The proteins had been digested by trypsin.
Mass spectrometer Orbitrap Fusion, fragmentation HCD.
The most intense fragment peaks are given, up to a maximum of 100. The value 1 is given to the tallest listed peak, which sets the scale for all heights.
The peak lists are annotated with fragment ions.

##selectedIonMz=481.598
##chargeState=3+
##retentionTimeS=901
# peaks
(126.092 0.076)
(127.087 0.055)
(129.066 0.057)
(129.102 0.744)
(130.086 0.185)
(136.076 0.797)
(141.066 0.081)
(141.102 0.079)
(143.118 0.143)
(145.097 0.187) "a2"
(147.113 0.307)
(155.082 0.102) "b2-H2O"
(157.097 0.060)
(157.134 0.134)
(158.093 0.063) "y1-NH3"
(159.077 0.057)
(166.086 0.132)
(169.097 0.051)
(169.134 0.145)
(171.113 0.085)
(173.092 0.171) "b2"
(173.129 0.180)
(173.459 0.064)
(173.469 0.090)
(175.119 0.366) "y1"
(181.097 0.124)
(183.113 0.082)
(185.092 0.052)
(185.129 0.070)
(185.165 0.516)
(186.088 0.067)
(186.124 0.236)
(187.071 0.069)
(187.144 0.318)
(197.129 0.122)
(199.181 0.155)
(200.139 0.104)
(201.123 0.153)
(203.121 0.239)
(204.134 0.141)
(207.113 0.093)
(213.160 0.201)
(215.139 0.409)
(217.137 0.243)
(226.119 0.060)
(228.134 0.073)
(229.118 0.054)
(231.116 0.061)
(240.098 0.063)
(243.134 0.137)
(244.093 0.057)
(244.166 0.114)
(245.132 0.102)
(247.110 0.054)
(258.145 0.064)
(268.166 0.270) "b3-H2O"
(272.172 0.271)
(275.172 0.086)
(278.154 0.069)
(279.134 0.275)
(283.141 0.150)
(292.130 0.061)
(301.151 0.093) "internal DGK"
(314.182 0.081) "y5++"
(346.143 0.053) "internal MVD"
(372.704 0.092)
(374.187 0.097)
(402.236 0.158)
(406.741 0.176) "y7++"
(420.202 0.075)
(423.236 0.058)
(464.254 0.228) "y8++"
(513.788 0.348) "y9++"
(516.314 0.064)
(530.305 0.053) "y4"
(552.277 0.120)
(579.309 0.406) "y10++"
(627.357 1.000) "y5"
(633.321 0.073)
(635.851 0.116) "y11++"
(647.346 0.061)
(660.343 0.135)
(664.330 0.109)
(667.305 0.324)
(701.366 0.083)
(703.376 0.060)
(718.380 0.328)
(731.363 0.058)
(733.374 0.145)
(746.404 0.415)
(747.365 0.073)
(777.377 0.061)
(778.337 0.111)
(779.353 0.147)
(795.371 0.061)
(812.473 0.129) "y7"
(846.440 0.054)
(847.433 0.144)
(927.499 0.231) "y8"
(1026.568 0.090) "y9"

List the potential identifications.
  ATIMVDGKPQQVR [secure, 99%]